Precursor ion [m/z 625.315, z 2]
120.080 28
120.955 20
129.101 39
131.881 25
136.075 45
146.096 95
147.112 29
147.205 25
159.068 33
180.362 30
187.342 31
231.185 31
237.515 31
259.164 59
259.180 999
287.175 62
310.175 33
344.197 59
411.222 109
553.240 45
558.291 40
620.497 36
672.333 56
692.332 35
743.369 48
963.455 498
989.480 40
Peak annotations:
m/z 147.112: y1
m/z 310.175: y2
m/z 411.222: y3
m/z 558.291: y4
m/z 672.333: y5
m/z 743.369: y6
m/z 963.455: y8
m/z 287.175: b2
m/z 344.197: b3
m/z 692.332: b6
m/z 129.101: y1-18
m/z 146.096: a1
m/z 259.180: a2
m/z 120.080: imm. F
m/z 136.075: imm. Y
Potential peptides: {"(+26.02)-FIGYANFTYK": "good"}
Share of listed intensity explained: 84%
Backbone bonds with an ion: 8 of 9
Taxon: Flavobacterium johnsoniae
Observed mass: 1248.615 Da
Order not fixed by the main ion series: F1-I2

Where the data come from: The sample material stems from Flavobacterium johnsoniae UW101. The sample: strain: UW101; extract: SDS-PAGE gel bands, trypsin digest. Cleaved with trypsin. The data come from Orbitrap Fusion Lumos.